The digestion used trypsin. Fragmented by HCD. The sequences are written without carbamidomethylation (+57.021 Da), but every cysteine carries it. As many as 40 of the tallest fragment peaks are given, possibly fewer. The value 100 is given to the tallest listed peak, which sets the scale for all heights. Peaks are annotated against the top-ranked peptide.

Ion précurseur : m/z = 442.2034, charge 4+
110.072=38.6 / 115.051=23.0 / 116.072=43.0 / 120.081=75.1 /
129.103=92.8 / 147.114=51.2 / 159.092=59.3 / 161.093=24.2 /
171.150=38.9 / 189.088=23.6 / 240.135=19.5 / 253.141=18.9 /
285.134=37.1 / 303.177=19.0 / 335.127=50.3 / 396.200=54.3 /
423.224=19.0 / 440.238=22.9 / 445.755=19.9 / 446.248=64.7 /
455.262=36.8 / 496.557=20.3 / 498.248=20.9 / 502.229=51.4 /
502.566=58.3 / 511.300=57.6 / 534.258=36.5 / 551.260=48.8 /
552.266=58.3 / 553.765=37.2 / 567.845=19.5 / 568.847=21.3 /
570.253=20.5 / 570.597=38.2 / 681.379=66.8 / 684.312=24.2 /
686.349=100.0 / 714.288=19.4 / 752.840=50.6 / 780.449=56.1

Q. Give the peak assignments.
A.
- 147.114: y1+
- 423.224: y3+
- 552.266: y4+
- 498.248: y7++
- 684.312: y10++
- 752.840: y11++
- 502.229: y11+++
- 551.260: y12+++
- 570.253: y13+++
- 115.051: b2+
- 129.103: y1-H2O+
- 534.258: y4-H2O+
- 396.200: y6-H2O++
- 553.765: y8-NH3++
- 285.134: int(FH)
- 110.072: imm(H)
- 120.081: imm(F)
- 159.092: imm(W)
- 502.566: y11+++ isotope

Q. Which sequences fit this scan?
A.
1. GGFHEDQWEKEFEK: 99%

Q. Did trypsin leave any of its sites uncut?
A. 1 left uncut: after K10.